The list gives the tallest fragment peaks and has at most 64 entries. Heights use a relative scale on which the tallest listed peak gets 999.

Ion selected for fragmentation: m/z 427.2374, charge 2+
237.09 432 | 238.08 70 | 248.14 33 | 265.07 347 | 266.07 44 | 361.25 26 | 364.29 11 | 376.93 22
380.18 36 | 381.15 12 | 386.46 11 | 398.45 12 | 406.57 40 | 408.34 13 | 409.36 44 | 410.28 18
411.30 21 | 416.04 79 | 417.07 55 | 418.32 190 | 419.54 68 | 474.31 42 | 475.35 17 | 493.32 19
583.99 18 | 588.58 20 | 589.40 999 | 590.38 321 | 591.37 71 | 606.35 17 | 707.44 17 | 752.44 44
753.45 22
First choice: TYDIITK, 99%
Monoisotopic mass: 852.4593 Da
Explained intensity: 80%
Cleavages seen: 5 of 6
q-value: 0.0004
Precursor neutral mass: 852.460 Da
Marked peaks: a2 at 237.09; y2 at 248.14; b2 at 265.07; y3 at 361.25; y6(2+) at 376.93; b3 at 380.18; b3 13C at 381.15; precursor-H2O(2+) at 418.32; y4 at 474.31; y5 at 589.40; y5 13C at 590.38; b5 at 606.35; y6 at 752.44; y6 13C at 753.45

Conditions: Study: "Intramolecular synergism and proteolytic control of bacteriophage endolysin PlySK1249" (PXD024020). Species listed for the study: Streptococcus agalactiae FSL S3-026 and Streptococcus dysgalactiae subsp. equisimilis SK1249. Digestion protease: trypsin. Fragment m/z values are accurate only to about 0.5.